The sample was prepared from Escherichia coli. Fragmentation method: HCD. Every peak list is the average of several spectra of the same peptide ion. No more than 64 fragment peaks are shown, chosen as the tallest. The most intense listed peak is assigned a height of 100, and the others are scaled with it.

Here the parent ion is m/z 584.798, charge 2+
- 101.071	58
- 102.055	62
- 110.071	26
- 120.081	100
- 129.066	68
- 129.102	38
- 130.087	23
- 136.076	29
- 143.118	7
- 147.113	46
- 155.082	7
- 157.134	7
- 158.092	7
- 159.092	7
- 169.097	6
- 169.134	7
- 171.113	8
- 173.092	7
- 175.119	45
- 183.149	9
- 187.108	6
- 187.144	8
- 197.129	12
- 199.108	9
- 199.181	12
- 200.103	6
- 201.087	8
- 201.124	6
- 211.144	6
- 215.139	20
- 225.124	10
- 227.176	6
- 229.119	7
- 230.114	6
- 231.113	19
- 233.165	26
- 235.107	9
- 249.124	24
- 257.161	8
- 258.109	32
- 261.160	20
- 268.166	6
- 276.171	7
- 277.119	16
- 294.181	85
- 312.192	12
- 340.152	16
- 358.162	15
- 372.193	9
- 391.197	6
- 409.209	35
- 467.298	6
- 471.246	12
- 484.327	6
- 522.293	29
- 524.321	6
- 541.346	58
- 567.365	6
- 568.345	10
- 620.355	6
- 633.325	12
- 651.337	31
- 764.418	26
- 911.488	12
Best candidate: GAEFLELDFK (0.99)
Modified residues: none
Elemental formula: C55H81N11O17
Calculated mass: 1167.5812 Da
Protein: NAD(P) transhydrogenase subunit alpha (pntA, P07001)
Position in protein: 208-217
Order not shown by the fragments: G1-A2
Identified fragments:
y1	147.113
y2	294.181
y3	409.209
y4	522.293
y5	651.337
y6	764.418
y7	911.488
b2	129.066
b3	258.109
y1-H2O	129.102
y1-NH3	130.087
y2-H2O	276.171
y3-H2O	391.197
y5-H2O	633.325
a2	101.071
a3	230.114
int. AE-CO	173.092
int. AE	201.087
int. LD-CO	201.124
int. LD	229.119
int. FL-CO	233.165
int. EF-CO	249.124
int. FL	261.160
int. EF	277.119
int. ELD-H2O	340.152
int. ELD	358.162
int. LELD	471.246
immonium E	102.055
immonium F	120.081